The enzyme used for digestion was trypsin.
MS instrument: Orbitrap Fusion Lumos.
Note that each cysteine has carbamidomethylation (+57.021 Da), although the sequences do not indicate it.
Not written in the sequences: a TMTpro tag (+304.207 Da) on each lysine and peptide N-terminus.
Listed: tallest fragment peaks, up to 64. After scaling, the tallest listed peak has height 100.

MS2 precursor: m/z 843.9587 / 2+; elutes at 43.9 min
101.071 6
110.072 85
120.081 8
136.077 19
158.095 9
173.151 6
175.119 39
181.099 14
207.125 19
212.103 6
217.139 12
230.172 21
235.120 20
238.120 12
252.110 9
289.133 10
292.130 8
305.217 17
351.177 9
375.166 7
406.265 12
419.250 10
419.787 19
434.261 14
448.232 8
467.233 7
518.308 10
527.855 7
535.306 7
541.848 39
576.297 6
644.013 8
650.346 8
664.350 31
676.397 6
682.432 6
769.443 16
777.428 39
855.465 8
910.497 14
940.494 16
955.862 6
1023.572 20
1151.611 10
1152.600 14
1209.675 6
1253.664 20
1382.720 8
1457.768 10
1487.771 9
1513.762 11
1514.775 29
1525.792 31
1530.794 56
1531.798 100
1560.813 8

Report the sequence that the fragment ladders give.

With a charge of 2+, the precursor at m/z 843.9587 amounts to 1685.903 Da as a neutral molecule.

The y ladder begins at 19.018 (water plus a proton) and is read from the C-terminus:
y1 175.119: +156.101 = R
y3 419.250: +244.131 = a gap consistent with F + P, or L/I + M
y4 518.308: +99.058 = V
y? 910.497: +392.189 = a gap, left open
y? 1023.572: +113.075 = L/I
y? 1152.600: +129.028 = E
y? 1253.664: +101.064 = T
Remaining mass between the last y ion and MH+: 433.25 = E with the terminal +304.21

Take a proton (1.007) as the start and read the b series from the N-terminus:
b1 434.261: +433.254 = E with the terminal +304.21
b2 535.306: +101.045 = T
b3 664.350: +129.044 = E
b4 777.428: +113.078 = L/I
b5 940.494: +163.066 = Y

Joining the ladders at b 940.494 and y 518.308: 229.12 = a gap consistent with Q + T

Combined: ETELY<229.12>V<244.131>R. These steps give only the mass of each gap. Read L as L or I.

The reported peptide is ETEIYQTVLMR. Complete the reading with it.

229.12: QT, 229.106 by calculation
244.131: LM, 244.125 by calculation
Calculated mass 1685.898 Da; observed 1685.903 Da.

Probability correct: 99%
Explained peaks: imm(Q) (101.071), imm(Y) (136.077), y1-NH3 (158.095), y1 (175.119), y2-NH3 (289.133), tag ion (305.217), a1 (406.265), y3 (419.250), b1 (434.261), y4 (518.308), b2 (535.306), b3 (664.350), b4 (777.428), y7 (910.497), b5 (940.494), y8 (1023.572), b7-H2O (1151.611), y9 (1152.600), y10 (1253.664)